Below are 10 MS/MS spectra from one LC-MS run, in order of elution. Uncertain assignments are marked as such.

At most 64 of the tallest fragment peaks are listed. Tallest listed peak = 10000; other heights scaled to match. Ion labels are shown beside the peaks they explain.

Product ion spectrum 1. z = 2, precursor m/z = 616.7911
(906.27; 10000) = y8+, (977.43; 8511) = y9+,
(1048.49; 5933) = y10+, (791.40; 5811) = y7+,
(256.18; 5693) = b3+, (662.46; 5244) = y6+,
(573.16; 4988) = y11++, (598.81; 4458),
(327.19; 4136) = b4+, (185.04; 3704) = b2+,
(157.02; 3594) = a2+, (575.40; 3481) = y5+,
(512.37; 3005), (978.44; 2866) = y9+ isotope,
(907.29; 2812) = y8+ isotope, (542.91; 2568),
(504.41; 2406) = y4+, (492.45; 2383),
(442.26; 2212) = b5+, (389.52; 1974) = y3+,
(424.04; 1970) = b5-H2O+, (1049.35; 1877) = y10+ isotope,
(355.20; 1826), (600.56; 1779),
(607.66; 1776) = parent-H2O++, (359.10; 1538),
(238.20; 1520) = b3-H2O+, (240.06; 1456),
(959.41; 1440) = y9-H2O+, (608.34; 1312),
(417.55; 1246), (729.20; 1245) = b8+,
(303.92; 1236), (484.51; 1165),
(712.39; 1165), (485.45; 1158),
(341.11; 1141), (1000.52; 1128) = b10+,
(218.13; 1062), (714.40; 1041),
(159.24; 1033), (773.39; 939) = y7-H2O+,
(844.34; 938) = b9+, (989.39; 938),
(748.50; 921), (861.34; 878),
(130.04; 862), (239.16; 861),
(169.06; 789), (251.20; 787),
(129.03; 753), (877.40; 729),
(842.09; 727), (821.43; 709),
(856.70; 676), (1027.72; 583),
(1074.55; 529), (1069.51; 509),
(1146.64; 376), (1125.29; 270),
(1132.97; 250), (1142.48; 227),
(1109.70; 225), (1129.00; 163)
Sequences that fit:
* SPAADESADRIT (prob. 99%)
PTMs: none
Error: -0.3 ppm
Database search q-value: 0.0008
Precursor neutral mass: 1231.568 Da

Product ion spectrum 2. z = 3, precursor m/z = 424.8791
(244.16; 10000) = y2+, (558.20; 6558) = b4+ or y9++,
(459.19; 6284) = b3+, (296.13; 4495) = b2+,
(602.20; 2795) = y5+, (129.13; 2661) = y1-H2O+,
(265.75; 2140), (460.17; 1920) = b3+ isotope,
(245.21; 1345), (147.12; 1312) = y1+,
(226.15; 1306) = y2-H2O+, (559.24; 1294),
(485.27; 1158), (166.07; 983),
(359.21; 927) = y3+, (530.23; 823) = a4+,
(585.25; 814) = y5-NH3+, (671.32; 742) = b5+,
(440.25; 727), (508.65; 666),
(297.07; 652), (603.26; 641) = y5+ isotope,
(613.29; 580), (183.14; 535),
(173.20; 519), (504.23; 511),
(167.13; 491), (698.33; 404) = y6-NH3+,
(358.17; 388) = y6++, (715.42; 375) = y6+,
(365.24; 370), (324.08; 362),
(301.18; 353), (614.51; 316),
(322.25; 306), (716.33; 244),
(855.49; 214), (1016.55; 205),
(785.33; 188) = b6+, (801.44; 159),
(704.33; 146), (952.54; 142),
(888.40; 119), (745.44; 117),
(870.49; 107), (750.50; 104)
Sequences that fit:
* (+57.02)-THYVINEDPK (prob. 65%)
* TH(+57.02)YVINEDPK (prob. 10%)
* anything else (prob. 25%)
The doubt is over which residue is modified.
Precursor neutral mass: 1271.615 Da

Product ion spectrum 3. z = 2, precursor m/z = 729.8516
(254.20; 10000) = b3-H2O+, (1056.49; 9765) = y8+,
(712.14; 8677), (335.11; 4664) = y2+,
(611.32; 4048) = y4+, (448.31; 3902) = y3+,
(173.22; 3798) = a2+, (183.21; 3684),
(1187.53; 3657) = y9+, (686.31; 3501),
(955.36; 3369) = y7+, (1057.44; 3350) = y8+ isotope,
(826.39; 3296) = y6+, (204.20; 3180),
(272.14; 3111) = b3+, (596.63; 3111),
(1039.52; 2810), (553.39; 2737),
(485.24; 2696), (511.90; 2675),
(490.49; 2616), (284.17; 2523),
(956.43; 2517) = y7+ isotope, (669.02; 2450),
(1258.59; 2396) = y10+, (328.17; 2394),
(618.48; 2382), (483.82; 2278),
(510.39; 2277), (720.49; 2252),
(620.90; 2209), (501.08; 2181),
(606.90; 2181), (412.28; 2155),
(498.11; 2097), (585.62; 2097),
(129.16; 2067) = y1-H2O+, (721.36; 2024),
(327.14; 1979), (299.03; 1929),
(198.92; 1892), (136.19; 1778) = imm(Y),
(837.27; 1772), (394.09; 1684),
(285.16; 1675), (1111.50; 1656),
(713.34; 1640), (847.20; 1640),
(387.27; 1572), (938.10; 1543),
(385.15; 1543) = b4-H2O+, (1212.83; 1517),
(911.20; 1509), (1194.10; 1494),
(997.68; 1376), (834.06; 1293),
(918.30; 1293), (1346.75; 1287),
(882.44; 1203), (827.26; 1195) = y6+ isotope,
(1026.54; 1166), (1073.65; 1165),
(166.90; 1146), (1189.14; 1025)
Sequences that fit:
* LSAMTENTYLM(+57.02)K (prob. 60%)
* LSAMTENTYLMK(+57.02) (prob. 10%)
* anything else (prob. 30%)
The doubt is over which residue is modified.
Precursor neutral mass: 1457.689 Da

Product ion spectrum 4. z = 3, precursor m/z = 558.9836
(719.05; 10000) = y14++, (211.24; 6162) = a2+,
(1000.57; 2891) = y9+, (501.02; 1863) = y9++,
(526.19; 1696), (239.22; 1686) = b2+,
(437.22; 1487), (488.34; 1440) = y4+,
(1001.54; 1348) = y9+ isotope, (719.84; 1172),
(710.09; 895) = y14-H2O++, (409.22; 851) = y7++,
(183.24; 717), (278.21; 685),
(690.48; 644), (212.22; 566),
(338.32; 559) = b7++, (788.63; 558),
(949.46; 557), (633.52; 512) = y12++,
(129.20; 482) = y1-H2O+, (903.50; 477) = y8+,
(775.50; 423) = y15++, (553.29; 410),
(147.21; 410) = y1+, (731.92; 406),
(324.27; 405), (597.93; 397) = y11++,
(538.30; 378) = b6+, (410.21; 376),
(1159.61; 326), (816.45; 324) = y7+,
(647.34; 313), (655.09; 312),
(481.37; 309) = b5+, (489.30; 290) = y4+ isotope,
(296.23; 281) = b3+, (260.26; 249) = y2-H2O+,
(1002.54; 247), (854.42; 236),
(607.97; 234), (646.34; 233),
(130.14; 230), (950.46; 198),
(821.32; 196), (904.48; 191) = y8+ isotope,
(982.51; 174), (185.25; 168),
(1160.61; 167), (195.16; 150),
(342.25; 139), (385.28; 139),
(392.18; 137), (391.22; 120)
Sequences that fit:
* (+26.02)-VLGNAGHPSSLKPIMK (prob. 85%)
* anything else (prob. 15%)
PTMs: an acetaldehyde adduct on the N-terminus
Error: +0.2 ppm
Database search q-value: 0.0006
Protein: Vitellogenin 2 (vtg2, Q1MTC4)
Precursor neutral mass: 1673.929 Da

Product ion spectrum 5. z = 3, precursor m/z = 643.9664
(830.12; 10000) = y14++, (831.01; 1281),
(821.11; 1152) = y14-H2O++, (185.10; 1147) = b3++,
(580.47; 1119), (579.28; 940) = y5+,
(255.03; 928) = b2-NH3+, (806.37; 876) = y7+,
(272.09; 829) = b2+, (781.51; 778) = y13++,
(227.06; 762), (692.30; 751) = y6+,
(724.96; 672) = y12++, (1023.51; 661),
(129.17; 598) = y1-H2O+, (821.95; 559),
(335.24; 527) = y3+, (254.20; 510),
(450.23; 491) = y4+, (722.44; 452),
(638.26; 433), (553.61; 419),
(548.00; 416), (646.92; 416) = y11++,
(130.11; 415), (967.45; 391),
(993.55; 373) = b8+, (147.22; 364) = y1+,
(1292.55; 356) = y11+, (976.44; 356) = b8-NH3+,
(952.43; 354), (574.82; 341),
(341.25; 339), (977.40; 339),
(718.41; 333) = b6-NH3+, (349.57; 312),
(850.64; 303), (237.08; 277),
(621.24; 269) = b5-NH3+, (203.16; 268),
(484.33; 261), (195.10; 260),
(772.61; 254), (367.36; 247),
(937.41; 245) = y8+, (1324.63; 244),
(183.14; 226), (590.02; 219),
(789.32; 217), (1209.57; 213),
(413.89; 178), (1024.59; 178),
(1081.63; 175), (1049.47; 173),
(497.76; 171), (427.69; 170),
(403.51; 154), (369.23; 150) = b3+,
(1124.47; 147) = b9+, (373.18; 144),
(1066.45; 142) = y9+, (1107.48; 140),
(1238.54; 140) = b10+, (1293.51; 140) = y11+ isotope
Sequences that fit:
* (+42.01)-DNPLRPEEMNLEDSTK (prob. 80%)
* anything else (prob. 20%)
Precursor neutral mass: 1928.877 Da

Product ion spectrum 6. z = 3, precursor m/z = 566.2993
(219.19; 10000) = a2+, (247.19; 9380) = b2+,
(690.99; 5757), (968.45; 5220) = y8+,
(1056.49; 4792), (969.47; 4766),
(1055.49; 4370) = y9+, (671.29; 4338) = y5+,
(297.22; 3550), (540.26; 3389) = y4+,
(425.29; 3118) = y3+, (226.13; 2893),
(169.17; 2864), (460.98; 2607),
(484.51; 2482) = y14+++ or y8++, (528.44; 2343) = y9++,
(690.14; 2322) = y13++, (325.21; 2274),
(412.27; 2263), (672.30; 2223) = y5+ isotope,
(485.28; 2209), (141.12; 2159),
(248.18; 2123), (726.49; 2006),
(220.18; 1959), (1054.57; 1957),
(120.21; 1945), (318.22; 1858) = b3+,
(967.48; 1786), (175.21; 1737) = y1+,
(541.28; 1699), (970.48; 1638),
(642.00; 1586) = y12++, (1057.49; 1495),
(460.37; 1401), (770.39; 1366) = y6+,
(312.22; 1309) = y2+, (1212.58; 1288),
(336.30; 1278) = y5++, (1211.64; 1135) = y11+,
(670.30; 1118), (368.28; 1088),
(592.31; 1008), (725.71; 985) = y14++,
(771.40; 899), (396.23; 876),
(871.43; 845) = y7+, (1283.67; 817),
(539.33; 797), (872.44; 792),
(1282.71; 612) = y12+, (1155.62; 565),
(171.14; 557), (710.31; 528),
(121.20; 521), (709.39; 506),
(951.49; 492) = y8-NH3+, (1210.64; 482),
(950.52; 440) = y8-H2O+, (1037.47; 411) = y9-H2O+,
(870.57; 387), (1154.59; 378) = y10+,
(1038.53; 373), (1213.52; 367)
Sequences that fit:
* VFAPAGVSPTVMN(+0.98)LHR (prob. 98%)
PTMs: deamidation on N13
Error: -0.3 ppm
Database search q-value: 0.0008
Precursor neutral mass: 1695.876 Da

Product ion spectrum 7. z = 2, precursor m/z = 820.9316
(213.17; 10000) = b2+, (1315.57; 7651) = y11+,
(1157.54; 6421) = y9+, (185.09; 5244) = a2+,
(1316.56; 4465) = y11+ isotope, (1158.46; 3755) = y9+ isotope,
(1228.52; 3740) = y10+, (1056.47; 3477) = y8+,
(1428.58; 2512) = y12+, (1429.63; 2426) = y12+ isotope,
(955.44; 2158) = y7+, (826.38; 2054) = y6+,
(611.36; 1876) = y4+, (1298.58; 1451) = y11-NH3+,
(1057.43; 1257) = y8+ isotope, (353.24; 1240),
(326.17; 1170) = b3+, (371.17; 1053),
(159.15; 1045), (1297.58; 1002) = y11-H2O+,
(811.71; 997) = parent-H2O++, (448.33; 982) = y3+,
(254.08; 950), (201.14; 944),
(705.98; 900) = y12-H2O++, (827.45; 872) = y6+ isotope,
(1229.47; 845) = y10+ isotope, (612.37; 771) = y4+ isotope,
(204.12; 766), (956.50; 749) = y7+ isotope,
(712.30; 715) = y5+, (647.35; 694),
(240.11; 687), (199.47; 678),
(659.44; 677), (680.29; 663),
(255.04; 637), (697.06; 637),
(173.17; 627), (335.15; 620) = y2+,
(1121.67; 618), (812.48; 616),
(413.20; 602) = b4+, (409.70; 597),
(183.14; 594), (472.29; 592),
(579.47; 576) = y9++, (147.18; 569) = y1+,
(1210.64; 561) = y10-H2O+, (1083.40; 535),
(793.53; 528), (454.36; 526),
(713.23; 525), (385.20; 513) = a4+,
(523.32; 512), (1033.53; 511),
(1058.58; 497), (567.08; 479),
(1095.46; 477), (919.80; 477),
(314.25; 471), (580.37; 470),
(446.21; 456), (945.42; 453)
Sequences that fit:
* VLISATTENTYLM(+57.02)K (prob. 65%)
* VLISATTENTYLMK(+57.02) (prob. 5%)
* anything else (prob. 30%)
The doubt is over which residue is modified.
Precursor neutral mass: 1639.849 Da

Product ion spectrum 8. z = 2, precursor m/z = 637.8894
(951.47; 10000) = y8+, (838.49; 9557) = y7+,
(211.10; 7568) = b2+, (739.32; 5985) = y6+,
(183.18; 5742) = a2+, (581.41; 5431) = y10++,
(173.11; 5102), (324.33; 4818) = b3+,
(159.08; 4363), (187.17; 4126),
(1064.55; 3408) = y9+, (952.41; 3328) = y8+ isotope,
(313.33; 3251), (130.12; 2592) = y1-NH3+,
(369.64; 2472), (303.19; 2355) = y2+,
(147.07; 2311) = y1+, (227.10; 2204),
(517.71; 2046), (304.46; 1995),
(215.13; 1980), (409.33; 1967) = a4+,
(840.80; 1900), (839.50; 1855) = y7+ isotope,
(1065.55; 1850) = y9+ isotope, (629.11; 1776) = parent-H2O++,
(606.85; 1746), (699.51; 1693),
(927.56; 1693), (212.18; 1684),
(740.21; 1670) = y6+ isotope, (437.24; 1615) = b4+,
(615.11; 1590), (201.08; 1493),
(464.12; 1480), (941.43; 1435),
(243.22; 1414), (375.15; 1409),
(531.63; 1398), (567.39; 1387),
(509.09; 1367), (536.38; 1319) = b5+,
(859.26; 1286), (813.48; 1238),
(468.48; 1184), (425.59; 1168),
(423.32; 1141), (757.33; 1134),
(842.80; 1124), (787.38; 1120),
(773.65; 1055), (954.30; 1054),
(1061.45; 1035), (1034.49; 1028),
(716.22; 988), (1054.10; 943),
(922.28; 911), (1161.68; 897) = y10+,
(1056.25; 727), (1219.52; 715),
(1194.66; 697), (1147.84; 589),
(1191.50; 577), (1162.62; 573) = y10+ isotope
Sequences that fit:
* LPIIVTTYAK(+27.99)K (prob. 45%)
* LPIIVT(+27.99)TYAKK (prob. 20%)
* LPIIVTT(+27.99)YAKK (prob. 20%)
The doubt is over which residue is modified.
Precursor neutral mass: 1273.764 Da

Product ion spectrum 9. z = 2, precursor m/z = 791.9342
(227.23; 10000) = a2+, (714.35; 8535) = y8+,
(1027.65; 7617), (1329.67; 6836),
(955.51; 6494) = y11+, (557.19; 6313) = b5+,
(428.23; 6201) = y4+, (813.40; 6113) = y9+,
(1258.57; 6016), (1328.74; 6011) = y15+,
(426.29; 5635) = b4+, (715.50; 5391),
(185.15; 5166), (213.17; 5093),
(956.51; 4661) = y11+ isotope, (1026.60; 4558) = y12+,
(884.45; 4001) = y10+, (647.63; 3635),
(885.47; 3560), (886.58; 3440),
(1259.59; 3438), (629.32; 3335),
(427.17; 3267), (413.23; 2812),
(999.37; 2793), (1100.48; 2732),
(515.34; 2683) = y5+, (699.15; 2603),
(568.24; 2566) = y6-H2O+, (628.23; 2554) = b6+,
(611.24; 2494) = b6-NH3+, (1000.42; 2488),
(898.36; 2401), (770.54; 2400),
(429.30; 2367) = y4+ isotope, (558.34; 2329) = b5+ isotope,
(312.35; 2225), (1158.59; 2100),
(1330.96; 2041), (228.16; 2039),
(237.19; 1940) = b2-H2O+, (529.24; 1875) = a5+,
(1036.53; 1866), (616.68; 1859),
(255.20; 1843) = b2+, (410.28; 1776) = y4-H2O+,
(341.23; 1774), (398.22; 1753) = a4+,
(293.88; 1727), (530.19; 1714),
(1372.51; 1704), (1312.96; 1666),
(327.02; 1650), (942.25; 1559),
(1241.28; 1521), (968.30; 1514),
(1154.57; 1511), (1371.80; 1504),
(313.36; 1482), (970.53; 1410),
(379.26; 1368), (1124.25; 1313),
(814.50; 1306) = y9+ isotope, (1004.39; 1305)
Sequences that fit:
* (+42.01)-VIGNMAAAVGAASPALK (prob. 85%)
* anything else (prob. 15%)
PTMs: acetylation on the N-terminus
Error: -0.6 ppm
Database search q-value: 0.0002
Protein: Apolipoprotein Bb, tandem duplicate 1 isoform X1 (apobb.1, A0A8M2B7H0)
Precursor neutral mass: 1581.854 Da

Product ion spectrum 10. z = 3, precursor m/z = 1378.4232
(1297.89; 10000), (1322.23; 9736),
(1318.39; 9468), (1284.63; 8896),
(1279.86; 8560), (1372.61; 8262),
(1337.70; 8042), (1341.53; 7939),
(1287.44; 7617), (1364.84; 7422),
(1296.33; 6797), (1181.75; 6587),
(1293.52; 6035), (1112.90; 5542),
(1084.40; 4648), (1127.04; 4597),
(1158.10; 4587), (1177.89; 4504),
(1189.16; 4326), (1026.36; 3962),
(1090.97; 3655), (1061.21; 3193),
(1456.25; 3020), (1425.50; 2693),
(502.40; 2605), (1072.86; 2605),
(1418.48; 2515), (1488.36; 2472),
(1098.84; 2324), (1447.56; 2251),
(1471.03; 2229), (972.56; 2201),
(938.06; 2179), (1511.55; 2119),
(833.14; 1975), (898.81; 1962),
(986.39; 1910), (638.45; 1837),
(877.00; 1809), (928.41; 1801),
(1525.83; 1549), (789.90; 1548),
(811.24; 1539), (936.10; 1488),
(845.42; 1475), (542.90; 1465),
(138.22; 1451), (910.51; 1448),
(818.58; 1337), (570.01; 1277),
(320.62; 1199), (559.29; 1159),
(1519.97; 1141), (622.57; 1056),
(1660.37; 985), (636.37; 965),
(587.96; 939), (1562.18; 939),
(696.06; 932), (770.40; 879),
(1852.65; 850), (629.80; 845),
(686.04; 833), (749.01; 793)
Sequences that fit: no reliable match
Precursor neutral mass: 4132.248 Da

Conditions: Biological source: Danio rerio. Conditions of this sample: material: extracellular vesicles. The peptides result from digestion with trypsin. Instrument: LTQ Orbitrap (fragmentation by HCD). Fragment masses are of low resolution, good to about 0.5 m/z.